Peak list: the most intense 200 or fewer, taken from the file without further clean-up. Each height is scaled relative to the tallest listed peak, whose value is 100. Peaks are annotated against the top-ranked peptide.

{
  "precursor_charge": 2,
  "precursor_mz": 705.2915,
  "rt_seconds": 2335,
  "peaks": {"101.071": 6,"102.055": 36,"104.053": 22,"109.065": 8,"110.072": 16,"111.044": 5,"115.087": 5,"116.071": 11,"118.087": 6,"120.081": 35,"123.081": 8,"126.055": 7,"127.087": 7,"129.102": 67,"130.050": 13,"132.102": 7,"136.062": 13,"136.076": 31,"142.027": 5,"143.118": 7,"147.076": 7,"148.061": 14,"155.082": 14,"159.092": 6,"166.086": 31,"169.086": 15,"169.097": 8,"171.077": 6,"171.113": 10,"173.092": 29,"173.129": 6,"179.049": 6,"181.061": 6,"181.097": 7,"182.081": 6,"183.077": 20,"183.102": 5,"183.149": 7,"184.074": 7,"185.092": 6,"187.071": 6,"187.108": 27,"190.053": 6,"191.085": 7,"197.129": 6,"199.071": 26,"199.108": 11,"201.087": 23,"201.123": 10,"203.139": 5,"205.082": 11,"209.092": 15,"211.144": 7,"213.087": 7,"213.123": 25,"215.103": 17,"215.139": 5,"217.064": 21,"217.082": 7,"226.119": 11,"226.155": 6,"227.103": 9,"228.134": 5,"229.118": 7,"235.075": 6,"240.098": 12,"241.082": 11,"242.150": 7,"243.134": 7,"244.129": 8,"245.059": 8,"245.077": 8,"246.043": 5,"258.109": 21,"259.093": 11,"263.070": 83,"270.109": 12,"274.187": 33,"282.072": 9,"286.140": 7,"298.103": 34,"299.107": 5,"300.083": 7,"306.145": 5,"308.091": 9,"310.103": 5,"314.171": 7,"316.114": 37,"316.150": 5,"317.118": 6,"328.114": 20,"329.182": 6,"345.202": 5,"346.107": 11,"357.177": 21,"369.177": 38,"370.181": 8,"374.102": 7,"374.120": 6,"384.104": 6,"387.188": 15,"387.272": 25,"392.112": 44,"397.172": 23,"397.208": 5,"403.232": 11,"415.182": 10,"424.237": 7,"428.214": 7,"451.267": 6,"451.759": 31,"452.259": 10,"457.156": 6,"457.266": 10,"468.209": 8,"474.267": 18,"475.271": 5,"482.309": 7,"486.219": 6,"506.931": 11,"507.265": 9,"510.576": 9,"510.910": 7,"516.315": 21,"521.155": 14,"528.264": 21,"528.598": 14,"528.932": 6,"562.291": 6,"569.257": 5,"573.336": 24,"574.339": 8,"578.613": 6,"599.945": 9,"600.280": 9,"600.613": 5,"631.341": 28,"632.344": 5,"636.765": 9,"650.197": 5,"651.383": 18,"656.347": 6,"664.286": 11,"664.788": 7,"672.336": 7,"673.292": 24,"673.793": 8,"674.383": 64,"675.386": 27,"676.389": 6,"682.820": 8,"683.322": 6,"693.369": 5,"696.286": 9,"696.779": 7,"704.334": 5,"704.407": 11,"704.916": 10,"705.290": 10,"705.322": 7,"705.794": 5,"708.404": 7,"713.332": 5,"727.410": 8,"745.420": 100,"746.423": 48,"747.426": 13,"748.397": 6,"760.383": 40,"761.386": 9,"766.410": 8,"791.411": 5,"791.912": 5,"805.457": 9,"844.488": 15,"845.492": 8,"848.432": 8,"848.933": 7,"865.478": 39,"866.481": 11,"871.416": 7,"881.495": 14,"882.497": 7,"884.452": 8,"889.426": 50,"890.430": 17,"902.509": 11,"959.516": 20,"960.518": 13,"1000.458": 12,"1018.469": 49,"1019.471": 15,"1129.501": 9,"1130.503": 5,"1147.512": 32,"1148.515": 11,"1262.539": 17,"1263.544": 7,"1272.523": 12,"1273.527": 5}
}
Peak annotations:
102.055	immonium E
104.053	immonium M
118.087	y(1)
199.071	b(2)-64
235.075	a(2)
245.059	b(2)-18
263.070	b(2)
274.187	y(2)
328.114	b(3)-64
374.102	b(3)-18
374.120	internal DEE
387.272	y(3)
392.112	b(3)
457.156	b(4)-64
516.315	y(4)
521.155	b(4)
631.341	y(5)
632.344	y(5)+i
650.197	b(5)
673.292	prec-64^2
673.793	prec-64^2+i
696.286	prec-18^2
705.290	prec^2
705.794	prec^2+i
760.383	y(6)
761.386	y(6)+i
871.416	y(7)-18
889.426	y(7)
890.430	y(7)+i
1000.458	y(8)-18
1018.469	y(8)
1019.471	y(8)+i
1129.501	y(9)-18
1130.503	y(9)-18+i
1147.512	y(9)
1148.515	y(9)+i
1262.539	y(10)
1263.544	y(10)+i
Putative peptide: M[+15.9949]DEEEEDEIRV, probability 99%
Modifications: oxidation on M1
Chemical formula: C55H88N14O27S
Monoisotopic mass: 1408.5664 Da
Precursor error: +1.4 ppm
Explained intensity: 27%
Bonds covered: 10 of 10
Protein match: Cdc42 effector protein 4 (Cdc42ep4, Q9JM96)
Protein positions: 339-349
Protein's organism: Mus musculus
Order not shown by the fragments: none

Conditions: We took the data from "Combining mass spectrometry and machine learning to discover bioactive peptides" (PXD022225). Sample species: Mus musculus. Conditions of this sample: material: brain; strain: C57BL/KS; genotype: Lepr db/+; health: lean control; time: age 15 weeks. Keep in mind that nobody digested this sample with a protease before measuring it. Fragmented by HCD.